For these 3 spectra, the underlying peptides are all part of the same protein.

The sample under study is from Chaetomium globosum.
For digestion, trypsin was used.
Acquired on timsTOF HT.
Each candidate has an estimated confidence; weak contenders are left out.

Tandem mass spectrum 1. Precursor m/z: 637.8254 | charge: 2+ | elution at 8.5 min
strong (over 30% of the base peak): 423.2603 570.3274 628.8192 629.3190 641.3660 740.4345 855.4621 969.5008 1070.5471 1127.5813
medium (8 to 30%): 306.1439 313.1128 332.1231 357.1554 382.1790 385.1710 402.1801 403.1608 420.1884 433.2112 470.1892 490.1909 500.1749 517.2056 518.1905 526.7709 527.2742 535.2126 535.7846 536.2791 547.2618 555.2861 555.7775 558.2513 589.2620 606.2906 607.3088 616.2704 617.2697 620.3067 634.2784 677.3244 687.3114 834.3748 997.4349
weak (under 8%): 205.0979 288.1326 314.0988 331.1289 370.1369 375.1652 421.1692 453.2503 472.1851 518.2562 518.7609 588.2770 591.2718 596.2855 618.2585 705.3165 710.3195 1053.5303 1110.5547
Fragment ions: 423.2603 y_3, 570.3274 y_4, 641.3660 y_5, 740.4345 y_6, 855.4621 y_7, 969.5008 y_8, 1070.5471 y_9, 535.7846 y_9++, 1127.5813 y_10, 205.0979 b_2, 306.1439 b_3, 420.1884 b_4, 535.2126 b_5, 634.2784 b_6, 705.3165 b_7, 1053.5303 y_9-NH3, 526.7709 y_9-H2O++, 527.2742 y_9-NH3++, 1110.5547 y_10-NH3, 555.2861 y_10-H2O++, 555.7775 y_10-NH3++, 288.1326 b_3-H2O, 402.1801 b_4-H2O, 403.1608 b_4-NH3, 517.2056 b_5-H2O, 518.1905 b_5-NH3, 616.2704 b_6-H2O, 687.3114 b_7-H2O, 834.3748 b_8-H2O, 997.4349 b_9-H2O, 606.2906 a_6, 677.3244 a_7, 628.8192 p-H2O++, 629.3190 p-NH3++, 382.1790 AFY internal, 433.2112 DVAF internal
Peptide call: FGTNDVAFYIK 99%

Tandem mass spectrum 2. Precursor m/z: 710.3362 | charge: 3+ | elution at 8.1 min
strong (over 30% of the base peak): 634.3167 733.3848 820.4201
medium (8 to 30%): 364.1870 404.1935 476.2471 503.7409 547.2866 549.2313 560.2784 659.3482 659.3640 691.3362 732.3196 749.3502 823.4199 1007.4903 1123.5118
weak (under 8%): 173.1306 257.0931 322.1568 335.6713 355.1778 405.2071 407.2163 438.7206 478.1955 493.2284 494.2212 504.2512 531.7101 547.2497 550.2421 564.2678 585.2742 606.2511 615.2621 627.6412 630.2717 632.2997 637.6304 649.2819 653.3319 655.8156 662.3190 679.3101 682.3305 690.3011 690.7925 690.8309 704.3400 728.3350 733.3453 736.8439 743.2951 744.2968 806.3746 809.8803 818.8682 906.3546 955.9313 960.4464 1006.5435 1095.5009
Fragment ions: 405.2071 y_3, 476.2471 y_4, 547.2866 y_5, 634.3167 y_6, 733.3848 y_7, 820.4201 y_8, 585.2742 y_10++, 662.3190 y_12++, 690.8309 y_13++, 364.1870 b_3, 493.2284 b_4, 564.2678 b_5, 749.3502 b_7, 806.3746 b_8, 960.4464 b_10, 1123.5118 b_11, 682.3305 y_13-NH3++, 809.8803 y_16-H2O++, 955.9313 y_18-H2O++, 732.3196 b_7-NH3, 173.1306 a_2, 704.3400 p-H2O+++, 478.1955 YEAN internal
Peptide call: SLYEANAGPGYWSVSAAETR 99%

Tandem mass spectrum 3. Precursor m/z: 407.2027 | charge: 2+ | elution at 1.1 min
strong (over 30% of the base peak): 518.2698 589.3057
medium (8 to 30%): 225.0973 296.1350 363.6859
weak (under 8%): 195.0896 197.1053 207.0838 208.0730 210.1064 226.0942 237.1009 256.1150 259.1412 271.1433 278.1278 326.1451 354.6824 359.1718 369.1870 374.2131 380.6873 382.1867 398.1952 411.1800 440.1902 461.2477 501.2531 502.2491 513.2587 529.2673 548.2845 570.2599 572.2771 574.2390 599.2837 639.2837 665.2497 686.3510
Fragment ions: 374.2131 y_4, 461.2477 y_5, 518.2698 y_6, 589.3057 y_7, 363.6859 y_8++, 225.0973 b_2, 296.1350 b_3, 440.1902 b_5, 639.2837 b_8, 572.2771 y_7-NH3, 354.6824 y_8-H2O++, 278.1278 b_3-H2O, 197.1053 a_2, 398.1952 p-H2O++
Peptide call: SHAGSGAAR 99%

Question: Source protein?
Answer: Ecp2 effector protein-like domain-containing protein (CHGG_08446, Q2GUA8).

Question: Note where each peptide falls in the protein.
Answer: SLYEANAGPGYWSVSAAETR (73-92), FGTNDVAFYIK (133-143), SHAGSGAAR (144-152).

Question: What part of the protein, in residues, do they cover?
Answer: Out of 182 residues, 40; that is 22%.